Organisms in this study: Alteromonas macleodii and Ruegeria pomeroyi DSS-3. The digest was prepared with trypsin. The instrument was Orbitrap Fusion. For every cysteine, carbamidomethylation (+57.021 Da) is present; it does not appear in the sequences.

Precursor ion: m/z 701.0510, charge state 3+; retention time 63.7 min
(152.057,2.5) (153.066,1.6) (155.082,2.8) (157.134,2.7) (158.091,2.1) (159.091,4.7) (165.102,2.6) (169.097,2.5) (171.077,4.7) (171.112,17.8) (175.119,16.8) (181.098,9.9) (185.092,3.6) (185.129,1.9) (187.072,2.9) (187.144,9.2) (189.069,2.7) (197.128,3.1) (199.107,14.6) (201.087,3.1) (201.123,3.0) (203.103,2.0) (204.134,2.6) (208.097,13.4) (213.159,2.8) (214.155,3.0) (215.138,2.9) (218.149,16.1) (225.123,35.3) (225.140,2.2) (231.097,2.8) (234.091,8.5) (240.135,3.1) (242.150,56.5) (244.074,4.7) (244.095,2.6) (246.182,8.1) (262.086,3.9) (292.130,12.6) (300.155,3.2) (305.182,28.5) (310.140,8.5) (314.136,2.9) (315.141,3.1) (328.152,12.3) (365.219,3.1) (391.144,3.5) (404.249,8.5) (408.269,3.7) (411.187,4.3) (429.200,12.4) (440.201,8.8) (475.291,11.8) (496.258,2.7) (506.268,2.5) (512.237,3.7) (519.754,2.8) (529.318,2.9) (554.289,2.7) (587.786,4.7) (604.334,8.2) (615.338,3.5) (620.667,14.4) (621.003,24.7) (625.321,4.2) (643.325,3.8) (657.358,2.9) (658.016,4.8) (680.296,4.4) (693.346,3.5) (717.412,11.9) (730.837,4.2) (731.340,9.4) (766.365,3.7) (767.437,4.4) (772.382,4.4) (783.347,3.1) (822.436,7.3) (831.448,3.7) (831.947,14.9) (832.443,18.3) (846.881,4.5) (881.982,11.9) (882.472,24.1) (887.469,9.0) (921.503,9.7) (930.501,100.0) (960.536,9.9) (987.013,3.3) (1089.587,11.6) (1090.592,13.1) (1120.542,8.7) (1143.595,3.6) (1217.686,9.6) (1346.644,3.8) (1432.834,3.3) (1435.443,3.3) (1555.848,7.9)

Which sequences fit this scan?
LQPTETTLKEKDIEAVSAK
Reliability: secure

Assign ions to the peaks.
930.501 y17(2+), 242.150 b2, 225.123 b2-NH3, 305.182 y3, 621.003 y17(3+) 13C, 832.443 y8, 171.112 AV internal, 218.149 y2, 199.107 PT internal, 620.667 y17(3+), 1090.592 y10 13C, 429.200 PTET internal, 328.152 PTE internal, 717.412 y7, 881.982 y16(2+), 475.291 y5, 1089.587 y10, 181.098 PT-H2O internal, 960.536 y9, 921.503 y17-H2O(2+), 1217.686 y11, 187.144 TL-CO internal, 310.140 PTE-H2O internal, 404.249 y4, 604.334 y6, 822.436 y15-H2O(2+), 643.325 PTETTL internal, 831.448 y15(2+), 185.092 TT-H2O internal, 300.155 EAV internal, 197.128 TL-H2O internal, 201.087 EA internal, 201.123 y2-NH3, 214.155 a2, 657.358 y12-NH3(2+), 215.138 TL internal, 231.097 TE internal, 203.103 TT internal